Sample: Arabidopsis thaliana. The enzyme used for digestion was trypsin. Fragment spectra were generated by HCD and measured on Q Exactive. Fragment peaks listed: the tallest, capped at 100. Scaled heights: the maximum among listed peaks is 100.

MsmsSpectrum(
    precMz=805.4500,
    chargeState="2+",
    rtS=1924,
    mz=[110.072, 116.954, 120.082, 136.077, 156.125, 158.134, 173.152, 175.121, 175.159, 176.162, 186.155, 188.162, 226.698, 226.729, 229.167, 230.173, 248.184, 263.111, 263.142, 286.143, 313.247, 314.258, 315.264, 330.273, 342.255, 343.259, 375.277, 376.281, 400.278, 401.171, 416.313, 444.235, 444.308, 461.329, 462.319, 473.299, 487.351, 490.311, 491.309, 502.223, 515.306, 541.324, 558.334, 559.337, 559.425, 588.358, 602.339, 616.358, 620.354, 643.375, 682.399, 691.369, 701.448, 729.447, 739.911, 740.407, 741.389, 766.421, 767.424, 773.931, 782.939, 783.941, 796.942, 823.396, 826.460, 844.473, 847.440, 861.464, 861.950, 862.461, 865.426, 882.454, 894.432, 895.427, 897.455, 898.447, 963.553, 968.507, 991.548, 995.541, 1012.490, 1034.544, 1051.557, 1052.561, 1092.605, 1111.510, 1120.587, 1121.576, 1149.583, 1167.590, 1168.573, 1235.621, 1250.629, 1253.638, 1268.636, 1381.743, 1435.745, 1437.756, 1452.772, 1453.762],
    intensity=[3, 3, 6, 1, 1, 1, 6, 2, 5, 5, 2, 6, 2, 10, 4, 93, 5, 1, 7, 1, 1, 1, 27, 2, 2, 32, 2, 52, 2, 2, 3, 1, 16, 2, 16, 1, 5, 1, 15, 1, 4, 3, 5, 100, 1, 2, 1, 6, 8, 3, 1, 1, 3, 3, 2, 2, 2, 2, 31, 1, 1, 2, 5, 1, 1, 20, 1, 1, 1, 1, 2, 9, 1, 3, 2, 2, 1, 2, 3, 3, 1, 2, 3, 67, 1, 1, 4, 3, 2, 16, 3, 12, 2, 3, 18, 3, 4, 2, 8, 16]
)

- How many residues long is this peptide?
  The peptide is 10 residues long.

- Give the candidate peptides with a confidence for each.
  1. (+229.16)-ITNGLDFEDK(+229.16) (0.99)

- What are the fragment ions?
  m/z 376.28: y1
m/z 491.31: y2
m/z 620.35: y3
m/z 767.42: y4
m/z 882.45: y5
m/z 995.54: y6
m/z 1052.56: y7
m/z 343.26: b1
m/z 444.31: b2
m/z 473.30: y2-H2O
m/z 602.34: y3-H2O
m/z 865.43: y5-NH3
m/z 1034.54: y7-H2O
m/z 1149.58: y8-NH3
m/z 1250.63: y9-NH3
m/z 541.32: b3-NH3
m/z 826.46: b6-NH3
m/z 315.26: a1
m/z 416.31: a2
m/z 796.94: p-NH3 2+
m/z 286.14: int. GLD
m/z 120.08: imm. F
m/z 230.17: cleaved tag

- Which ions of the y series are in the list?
  y1, y2, y3, y4, y5, y6 and y7.